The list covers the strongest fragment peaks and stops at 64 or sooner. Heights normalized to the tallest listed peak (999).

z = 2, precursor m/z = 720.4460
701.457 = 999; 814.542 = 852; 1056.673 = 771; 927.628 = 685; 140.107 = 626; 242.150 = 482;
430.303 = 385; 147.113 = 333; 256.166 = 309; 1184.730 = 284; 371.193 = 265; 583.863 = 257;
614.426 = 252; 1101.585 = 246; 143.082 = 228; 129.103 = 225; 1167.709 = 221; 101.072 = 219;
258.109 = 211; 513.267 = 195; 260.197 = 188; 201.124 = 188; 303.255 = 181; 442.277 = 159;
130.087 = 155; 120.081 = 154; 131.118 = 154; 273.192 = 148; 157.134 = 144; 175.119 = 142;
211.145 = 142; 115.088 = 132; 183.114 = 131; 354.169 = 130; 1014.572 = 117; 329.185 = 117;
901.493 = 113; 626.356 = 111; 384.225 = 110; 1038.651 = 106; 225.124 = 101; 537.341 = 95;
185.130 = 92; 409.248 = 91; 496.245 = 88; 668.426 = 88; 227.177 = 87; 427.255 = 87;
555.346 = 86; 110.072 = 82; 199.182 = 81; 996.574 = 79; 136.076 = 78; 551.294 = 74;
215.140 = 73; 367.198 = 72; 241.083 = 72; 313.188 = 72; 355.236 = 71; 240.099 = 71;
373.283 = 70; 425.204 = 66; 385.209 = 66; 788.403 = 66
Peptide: AALQELLSK(prop)GLIK
Reliability: 90%
Mods: propionylation on K9
Precursor error: +1.1 ppm
Backbone bonds with an ion: 11 of 12
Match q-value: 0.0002
Protein match: Small ribosomal subunit protein eS25 (RPS25, P62851)
Residues: 86-98
Observed mass: 1438.877 Da
Order taken from the database: none
Peaks accounted for: immonium Q = 101.07, a2 = 115.09, y1-H2O = 129.10, y1-NH3 = 130.09, b2 = 143.08, y1 = 147.11, internal-AL-CO = 157.13, internal-LS-H2O = 183.11, internal-AL = 185.13, internal-LL-CO = 199.18, internal-LS = 201.12, internal-LL = 227.18, internal-QE-H2O = 240.10, internal-LQ = 242.15, b3 = 256.17, internal-QE = 258.11, y2 = 260.20, internal-ALQ = 313.19, internal-SK(prop)G = 329.19, internal-K(prop)GL = 355.24, b4-NH3 = 367.20, internal-LQE = 371.19, y3 = 373.28, b4 = 384.23, y4 = 430.30, b5-NH3 = 496.25, b5 = 513.27, y10-H2O^2 = 583.86, y5 = 614.43, b6 = 626.36, y6 = 701.46, y7 = 814.54, y8 = 927.63, y9-H2O = 1038.65, y9 = 1056.67, y10-NH3 = 1167.71, y10 = 1184.73

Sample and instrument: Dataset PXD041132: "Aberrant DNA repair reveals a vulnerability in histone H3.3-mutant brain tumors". The sample was sourced from Homo sapiens. The sample: strain: U2OS; material: cells (histone gel bands from total extract). Digest: trypsin. Run on Q Exactive HF, fragmented with HCD.